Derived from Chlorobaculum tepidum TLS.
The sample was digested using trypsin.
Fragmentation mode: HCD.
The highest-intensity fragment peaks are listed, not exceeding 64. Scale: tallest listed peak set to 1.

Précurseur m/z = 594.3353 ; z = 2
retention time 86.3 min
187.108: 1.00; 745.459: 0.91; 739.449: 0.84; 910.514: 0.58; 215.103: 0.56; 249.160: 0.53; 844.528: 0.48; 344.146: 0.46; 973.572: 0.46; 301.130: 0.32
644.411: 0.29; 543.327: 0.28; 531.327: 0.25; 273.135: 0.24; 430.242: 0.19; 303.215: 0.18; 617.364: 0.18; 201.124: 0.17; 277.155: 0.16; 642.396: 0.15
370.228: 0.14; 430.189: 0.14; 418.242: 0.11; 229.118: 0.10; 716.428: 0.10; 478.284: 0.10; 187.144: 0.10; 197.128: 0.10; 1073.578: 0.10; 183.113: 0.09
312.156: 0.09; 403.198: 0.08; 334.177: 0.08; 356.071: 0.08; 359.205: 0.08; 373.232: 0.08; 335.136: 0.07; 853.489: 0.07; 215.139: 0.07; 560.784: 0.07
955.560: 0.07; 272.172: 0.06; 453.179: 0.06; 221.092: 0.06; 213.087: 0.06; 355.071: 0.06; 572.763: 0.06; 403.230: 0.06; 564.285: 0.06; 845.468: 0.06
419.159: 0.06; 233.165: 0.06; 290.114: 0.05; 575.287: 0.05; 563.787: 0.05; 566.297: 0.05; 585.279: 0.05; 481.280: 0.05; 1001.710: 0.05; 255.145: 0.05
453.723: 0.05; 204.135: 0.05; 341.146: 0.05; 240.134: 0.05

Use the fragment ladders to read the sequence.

The precursor, m/z 594.3353 with charge state 2+, has neutral mass 1186.656 Da.

y ions read from the C-terminal end; the starting point is water plus a proton (19.018):
y2 303.215: +284.197 = a gap that could be K + R
y3 418.242: +115.027 = D
y4 531.327: +113.085 = L/I
y5 644.411: +113.084 = L/I
y6 745.459: +101.048 = T
y7 844.528: +99.069 = V
y8 973.572: +129.044 = E
Last y ion to MH+: 214.09 = a gap that could be D + V

From a start of one proton (1.007), the b ions read from the N-terminal end:
b2 215.103: +214.096 = a gap that could be D + V
b3 344.146: +129.043 = E

Reading, N- to C-terminus: [214.096 Da]EVTLLD[284.197 Da] (unresolved stretches are given as masses). Leu and Ile weigh the same, so both are written L.

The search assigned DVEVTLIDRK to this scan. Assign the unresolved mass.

214.096 Da is DV, whose residues add up to 214.095.
284.197 Da is RK, whose residues add up to 284.196.
The peptide's calculated mass is 1186.656 Da.

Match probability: 0.99
Fragment assignments: [(183.113, "int VT-18"), (187.108, "a2"), (187.144, "int TL-28"), (197.128, "int TL-18"), (201.124, "int VT"), (215.103, "b2"), (215.139, "int TL"), (229.118, "int VE"), (303.215, "y2"), (344.146, "b3"), (373.232, "y6^2+"), (418.242, "y3"), (478.284, "y8-18^2+"), (531.327, "y4"), (644.411, "y5"), (745.459, "y6"), (844.528, "y7"), (955.560, "y8-18"), (973.572, "y8")]
Apparently also in the isolation window: LYGNPVIASPR [z=2] - y2 272.172, b2 277.155, b3 334.177, y3 359.205, y4 430.242, y5 543.327, y6 642.396, y7 739.449, y8 853.489, y9 910.514, y10 1073.578